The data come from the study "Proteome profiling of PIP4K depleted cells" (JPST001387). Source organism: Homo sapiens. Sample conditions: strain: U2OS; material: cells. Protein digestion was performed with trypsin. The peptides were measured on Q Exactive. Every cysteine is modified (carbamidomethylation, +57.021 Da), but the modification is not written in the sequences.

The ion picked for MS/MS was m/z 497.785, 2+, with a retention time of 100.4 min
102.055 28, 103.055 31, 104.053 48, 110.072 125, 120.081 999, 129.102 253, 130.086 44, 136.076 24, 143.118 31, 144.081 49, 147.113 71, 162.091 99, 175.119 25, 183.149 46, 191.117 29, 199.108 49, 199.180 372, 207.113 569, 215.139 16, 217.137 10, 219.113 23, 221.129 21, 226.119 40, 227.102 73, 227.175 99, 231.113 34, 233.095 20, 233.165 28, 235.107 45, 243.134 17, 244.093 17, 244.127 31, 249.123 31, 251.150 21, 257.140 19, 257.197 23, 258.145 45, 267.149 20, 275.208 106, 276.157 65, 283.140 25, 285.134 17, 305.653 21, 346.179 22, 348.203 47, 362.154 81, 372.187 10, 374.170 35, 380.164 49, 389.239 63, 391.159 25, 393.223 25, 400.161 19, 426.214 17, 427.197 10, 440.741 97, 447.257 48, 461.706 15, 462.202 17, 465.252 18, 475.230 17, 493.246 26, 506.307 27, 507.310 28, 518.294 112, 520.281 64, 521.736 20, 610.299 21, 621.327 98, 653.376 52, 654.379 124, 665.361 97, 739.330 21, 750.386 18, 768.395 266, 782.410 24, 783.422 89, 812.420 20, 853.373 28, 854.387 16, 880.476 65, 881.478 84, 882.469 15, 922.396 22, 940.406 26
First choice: LLFTMLEK - 99%
Modified residues: none
Share of listed intensity explained: 51%
Protein match: Condensin complex subunit 1 (NCAPD2, Q15021)
Position in protein: 1058-1065
Order taken from the database: none
Marked peaks: Imm-F at 120.081, a2+ at 199.180, y6+ at 768.395, y1-H2O+ at 129.102, b2+ at 227.175, y5+ at 621.327, y7+ at 881.478, internal FTM-H2O at 362.154, y1+ at 147.113, y2+ at 276.157, y4+ at 520.281, y3+ at 389.239, internal FTM at 380.164, Imm-M at 104.053, y2-H2O+ at 258.145, y1-NH3+ at 130.086, internal FT-H2O at 231.113, internal FT at 249.123, Imm-E at 102.055, internal LFTM at 493.246, internal TML at 346.179, internal FT-CO at 221.129, internal TM at 233.095, y6-H2O+ at 750.386, internal LE at 243.134, internal LE-CO at 215.139